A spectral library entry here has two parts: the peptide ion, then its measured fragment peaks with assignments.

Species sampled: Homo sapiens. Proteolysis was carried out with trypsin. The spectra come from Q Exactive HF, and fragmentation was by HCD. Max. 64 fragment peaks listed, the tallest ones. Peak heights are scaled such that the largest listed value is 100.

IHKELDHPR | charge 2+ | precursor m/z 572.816
121.563	14.4;
123.651	13.5;
134.942	18.0;
134.979	18.4;
134.990	15.1;
135.019	18.8;
154.098	16.5;
166.061	30.3;
175.118	20.0 = y1;
183.710	22.8;
188.420	19.8;
188.447	37.6;
188.469	41.0;
188.494	42.2;
188.513	45.1;
188.532	39.6;
188.549	42.3;
188.564	33.8;
188.580	39.6;
188.594	33.1;
234.123	30.1;
251.150	42.7 = b2;
272.170	27.0 = y2;
281.529	24.3;
281.674	19.9;
409.230	85.2 = y3;
465.253	33.5;
465.370	70.1;
465.450	85.8;
465.527	73.6;
465.598	71.7;
465.659	63.0;
465.713	33.0;
465.763	29.6;
486.069	28.5;
486.129	30.8;
486.200	32.4;
637.346	26.3 = y5;
656.866	24.6;
734.808	100.0;
894.481	82.6 = y7;
912.216	29.8
Confidence: almost certain, 99%

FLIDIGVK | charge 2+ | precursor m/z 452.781
120.081	100.0 = immonium F;
129.103	12.4 = y1-H2O;
130.066	5.3;
130.086	7.3 = y1-NH3;
132.081	1.2;
136.076	2.4;
143.118	1.5 = int IG-CO;
147.113	14.2 = y1;
157.098	1.4 = int GV;
158.092	2.1;
159.092	9.5;
161.097	1.2;
170.060	1.3;
171.113	3.1 = int IG;
172.076	1.5;
175.087	3.4;
175.119	11.3;
183.113	1.0;
187.087	1.1;
199.181	3.5 = int LI-CO;
201.124	7.1 = int ID-CO;
215.082	1.8;
217.098	3.9;
225.160	1.2;
227.176	1.6 = int LI;
228.170	1.5 = y2-H2O;
229.118	8.7 = int ID;
230.128	1.2;
233.165	33.9 = a2;
234.124	7.3;
245.093	1.8;
246.181	6.3 = y2;
255.149	1.4;
261.160	5.4 = b2;
262.119	2.1;
270.181	2.1 = int IGV;
271.176	2.6;
272.176	3.2;
283.167	1.9;
285.087	1.0;
286.140	14.1 = int DIG;
288.203	2.9;
300.171	2.3;
303.203	17.2 = y3;
319.141	1.2;
342.203	4.9 = int LID;
357.220	2.4;
371.228	1.3;
385.208	6.6 = int DIGV;
396.253	1.0;
399.224	7.7 = int IDIG;
416.287	26.6 = y4;
440.230	1.2;
457.255	2.2;
470.299	2.3;
472.288	2.0;
474.283	7.1;
498.289	2.1;
531.314	9.8 = y5;
587.367	2.2;
644.394	25.4 = y6;
654.373	1.0;
757.485	3.6 = y7;
801.442	2.3
Confidence: almost certain, 99%

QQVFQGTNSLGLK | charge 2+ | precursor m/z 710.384
120.081	78.0 = immonium F;
128.082	23.0;
129.066	31.9;
129.102	100.0 = y1-H2O;
130.065	25.7;
130.086	41.6 = y1-NH3;
136.076	47.8;
146.093	27.9;
147.113	66.3 = y1;
158.092	11.8;
159.092	60.3;
165.102	11.6;
173.129	9.8 = int SL-CO;
175.119	42.7;
185.165	12.7;
199.181	23.5;
201.123	13.2 = int SL;
211.120	18.9;
212.103	17.4;
213.160	9.8;
216.134	10.2;
219.150	13.1;
223.156	13.1;
226.118	9.3;
227.176	19.4;
232.141	18.1;
234.145	34.4;
239.114	71.5 = b2-H2O;
240.098	99.9 = b2-NH3;
242.150	13.9;
251.150	14.2;
257.125	36.2 = b2;
258.148	10.6;
260.197	12.8 = y2;
276.134	20.7 = int FQ;
311.171	37.9;
317.218	45.0 = y3;
338.182	30.7 = b3-H2O;
339.166	61.6 = b3-NH3;
356.194	12.8 = b3;
420.227	13.1;
430.303	21.8 = y4;
437.256	9.8;
485.251	12.2 = b4-H2O;
517.336	18.5 = y5;
568.312	12.4;
585.336	62.4;
613.306	9.3 = b5-H2O;
631.380	11.0 = y6;
686.386	16.4;
732.438	9.4;
789.447	62.1 = y8;
790.464	19.1;
799.470	10.8;
899.507	11.3;
900.482	31.2 = y9-NH3;
917.505	13.0 = y9;
927.535	11.9;
970.573	13.2;
998.560	19.3;
1064.575	28.5 = y10;
1085.536	10.4 = b10-H2O;
1142.554	9.9 = b11-H2O;
1163.648	15.1 = y11
Confidence: almost certain, 99%

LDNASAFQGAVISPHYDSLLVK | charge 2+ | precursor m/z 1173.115
120.081	53.4 = immonium F;
129.103	21.7 = y1-H2O;
130.086	19.1 = y1-NH3;
147.113	33.3 = y1;
158.093	22.4 = int NA-CO;
186.088	47.8 = int NA;
201.124	24.8 = a2;
229.118	35.6 = b2;
230.077	41.5 = int DN;
235.119	62.0 = int PH;
246.181	36.6 = y2;
255.109	27.9;
276.134	42.3 = int FQ;
301.112	39.2 = int DNA;
309.119	20.2;
326.146	27.9;
339.167	22.4;
343.161	66.0 = b3;
353.109	51.8;
359.265	22.8 = y3;
369.178	39.9;
370.136	30.0;
386.205	21.9 = a4;
414.201	40.4 = b4;
416.152	21.4;
424.146	62.1;
440.216	19.9;
441.171	39.6;
442.157	25.5;
466.194	26.3;
483.219	30.2 = b5-H2O;
509.237	22.6;
513.210	49.4 = int PHYD;
537.230	32.5;
554.257	51.2 = b6-H2O;
555.245	35.5 = b6-NH3;
559.382	45.0 = y5;
572.271	26.9 = b6;
600.240	33.3 = int PHYDS;
674.410	28.1 = y6;
685.329	23.2;
695.315	37.3;
702.309	22.9 = b7-NH3;
713.327	48.0 = int PHYDSL;
729.357	24.4;
782.347	28.7;
800.352	26.4;
826.411	57.3;
837.473	32.7 = y7;
913.441	45.2;
925.481	41.0;
974.532	33.5 = y8;
1012.512	34.6;
1026.528	18.9;
1071.584	100.0 = y9;
1125.595	26.5;
1140.587	19.4;
1158.617	69.6 = y10;
1253.655	24.1;
1271.702	49.8 = y11;
1352.723	18.5;
1370.768	31.4 = y12;
1498.828	52.0 = y14;
1609.864	24.8 = y15-NH3
Confidence: almost certain, 99%